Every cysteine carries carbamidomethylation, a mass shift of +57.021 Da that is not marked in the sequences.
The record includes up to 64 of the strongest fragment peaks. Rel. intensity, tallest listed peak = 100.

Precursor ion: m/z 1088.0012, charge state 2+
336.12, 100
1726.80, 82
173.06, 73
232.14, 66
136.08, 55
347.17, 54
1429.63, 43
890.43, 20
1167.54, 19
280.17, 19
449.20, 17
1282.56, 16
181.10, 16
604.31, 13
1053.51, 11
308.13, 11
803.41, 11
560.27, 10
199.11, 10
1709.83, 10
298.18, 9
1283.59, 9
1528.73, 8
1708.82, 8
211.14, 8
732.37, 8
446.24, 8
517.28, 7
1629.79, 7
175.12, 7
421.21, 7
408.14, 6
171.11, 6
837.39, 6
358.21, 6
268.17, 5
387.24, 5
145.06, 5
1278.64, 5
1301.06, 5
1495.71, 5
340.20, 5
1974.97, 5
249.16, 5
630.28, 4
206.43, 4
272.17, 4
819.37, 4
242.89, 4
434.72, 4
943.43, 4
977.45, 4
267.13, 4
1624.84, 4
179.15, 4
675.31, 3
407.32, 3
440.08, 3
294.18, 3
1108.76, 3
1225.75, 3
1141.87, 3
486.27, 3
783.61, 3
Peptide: (+43.01)-EYIPTVFDNYSAQSAVDGR
Conf.: confident
Modifications: carbamylation on the N-terminus | Molecular formula: C95H139N25O34 | Calculated monoisotopic mass: 2173.9916 Da | Precursor neutral mass: 2173.988 Da
Peak annotations: 175.12 is y1 +R, 232.14 is y2 +G, 347.17 is y3 +D, 446.24 is y4 +V, 517.28 is y5 +A, 604.31 is y6 +S, 732.37 is y7 +Q, 803.41 is y8 +A, 890.43 is y9 +S, 1053.51 is y10 +Y, 1167.54 is y11 +N, 1282.56 is y12 +D, 1429.63 is y13 +F, 1726.80 is y16 +PTV, 173.06 is b1 +(+43.01)-E, 336.12 is b2 +Y, 449.20 is b3 +I, 145.06 is a1, 308.13 is a2, 421.21 is a3, 171.11 is internal-AV, 181.10 is internal-PT-H2O, 199.11 is internal-PT, 211.14 is internal-IP, 280.17 is internal-PTV-H2O, 298.18 is internal-PTV, 560.27 is internal-PTVFD, 136.08 is imm Y

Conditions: Derived from Homo sapiens. The sample: clinical group: histologically normal; time: adult; material: monocytes; extract: basic reversed-phase peptide fractionation; method: basic reversed-phase fractionation, LTQ Orbitrap Elite; fraction: 11. Protein cleavage by trypsin. Fragmentation was carried out by HCD.